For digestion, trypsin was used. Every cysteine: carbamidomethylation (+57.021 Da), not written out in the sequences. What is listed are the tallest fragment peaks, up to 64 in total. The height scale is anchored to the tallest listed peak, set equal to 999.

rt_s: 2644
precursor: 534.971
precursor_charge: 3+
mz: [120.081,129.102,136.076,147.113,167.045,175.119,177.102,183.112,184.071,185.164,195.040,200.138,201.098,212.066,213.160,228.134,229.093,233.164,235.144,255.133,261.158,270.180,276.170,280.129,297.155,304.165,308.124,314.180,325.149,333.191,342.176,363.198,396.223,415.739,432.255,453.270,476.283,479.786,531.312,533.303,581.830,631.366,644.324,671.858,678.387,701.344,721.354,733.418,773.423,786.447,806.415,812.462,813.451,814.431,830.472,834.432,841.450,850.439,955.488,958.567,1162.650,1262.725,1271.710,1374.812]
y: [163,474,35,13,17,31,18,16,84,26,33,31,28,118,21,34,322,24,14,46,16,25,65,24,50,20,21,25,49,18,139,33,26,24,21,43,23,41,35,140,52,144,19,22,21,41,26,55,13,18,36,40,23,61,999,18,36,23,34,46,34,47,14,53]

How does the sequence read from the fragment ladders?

The precursor appears at m/z 534.971 with charge 3+; its neutral mass is 1601.891 Da.

Reading the y ions from the C-terminus, with water plus a proton (19.018) as the start:
y1 175.119: +156.101 = R
y3 363.198: +188.079 = tentatively G + M, or S + T, order unknown
y4 476.283: +113.085 = L/I
y5 533.303: +57.020 = G
y7 733.418: +200.115 = tentatively L/I + S, or T + V, order unknown
y8 830.472: +97.054 = P
y9 958.567: +128.095 = K
y11 1162.650: +204.083 = tentatively F + G, order unknown
y13 1374.812: +212.162 = tentatively L/I + V, order unknown
Taking the last y ion from MH+ leaves 228.09 = tentatively M + P, or N + N, order unknown

b-ion series, N-terminus onward, starting at 1.007 (a proton):
b2 229.093: +228.086 = tentatively M + P, or N + N, order unknown
b3 342.176: +113.083 = L/I
b 773.423: +431.247 = residues not identified by this step

From b 342.176, y 1162.650 and the neutral mass: 99.08 = V

So far the sequence reads <228.086>LV<204.083>KP<200.115>GL<188.079>R, with masses in place of the unread parts. Leu and Ile weigh the same, so both are written L.

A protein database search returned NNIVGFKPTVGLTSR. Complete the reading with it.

- NN: calculated 228.086, observed 228.086
- GF: calculated 204.090, observed 204.083
- TV: calculated 200.116, observed 200.115
- TS: calculated 188.080, observed 188.079
Total: 1601.889 Da calculated, 1601.891 Da from the precursor.

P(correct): 99%
Peak labels: 175.119 is y1 | 363.198 is y3 | 476.283 is y4 | 533.303 is y5 | 733.418 is y7 | 830.472 is y8 | 415.739 is y8^2 | 958.567 is y9 | 479.786 is y9^2 | 1162.650 is y11 | 581.830 is y11^2 | 631.366 is y12^2 | 1374.812 is y13 | 229.093 is b2 | 342.176 is b3 | 773.423 is b7 | 812.462 is y8-H2O | 813.451 is y8-NH3 | 212.066 is b2-NH3 | 325.149 is b3-NH3 | 201.098 is a2 | 314.180 is a3 | 185.164 is internal IV-CO | 200.138 is internal NI-CO | 213.160 is internal IV | 228.134 is internal NI | 270.180 is internal IVG | 276.170 is internal FK | 304.165 is internal VGF | 333.191 is internal GFK | 120.081 is immonium F